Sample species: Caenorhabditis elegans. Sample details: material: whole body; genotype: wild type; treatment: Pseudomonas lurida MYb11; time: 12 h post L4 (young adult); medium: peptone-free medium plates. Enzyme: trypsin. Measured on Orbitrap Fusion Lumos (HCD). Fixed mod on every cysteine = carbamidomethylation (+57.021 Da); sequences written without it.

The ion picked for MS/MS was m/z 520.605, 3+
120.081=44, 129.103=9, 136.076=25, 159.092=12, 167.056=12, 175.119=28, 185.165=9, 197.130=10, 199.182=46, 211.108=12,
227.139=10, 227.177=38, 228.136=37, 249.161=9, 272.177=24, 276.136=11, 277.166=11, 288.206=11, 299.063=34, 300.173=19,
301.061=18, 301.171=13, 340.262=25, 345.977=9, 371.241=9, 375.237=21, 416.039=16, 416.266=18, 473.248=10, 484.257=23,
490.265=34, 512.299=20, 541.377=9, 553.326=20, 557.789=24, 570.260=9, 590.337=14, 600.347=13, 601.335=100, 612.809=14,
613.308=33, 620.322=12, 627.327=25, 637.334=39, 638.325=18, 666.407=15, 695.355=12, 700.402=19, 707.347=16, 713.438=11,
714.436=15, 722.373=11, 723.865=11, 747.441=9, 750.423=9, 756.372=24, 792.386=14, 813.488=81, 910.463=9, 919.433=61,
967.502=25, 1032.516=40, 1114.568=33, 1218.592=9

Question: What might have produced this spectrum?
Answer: IGFQFGEDLHQLR
Confidence in the match: secure, 99%

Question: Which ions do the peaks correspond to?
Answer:
- imm F, 120.081
- y9, 1114.568
- y10-NH3 2+, 613.308
- y1, 175.119
- y8, 967.502
- y9 2+, 557.789
- y8 2+, 484.257
- y4, 553.326
- b3-H2O, 300.173
- y3, 416.266
- y5, 666.407
- y10-H2O 2+, 612.809
- y11 2+, 695.355
- y4 2+, 277.166
- y12 2+, 723.865
- y2, 288.206
- y7, 910.463
Further peaks fit a co-eluting peptide: VQIWLYEDVTHR [z=3] - b2 228.136, y4 512.299, y5 627.327, y6 756.372, y7 919.433, y8 1032.516, y9 1218.592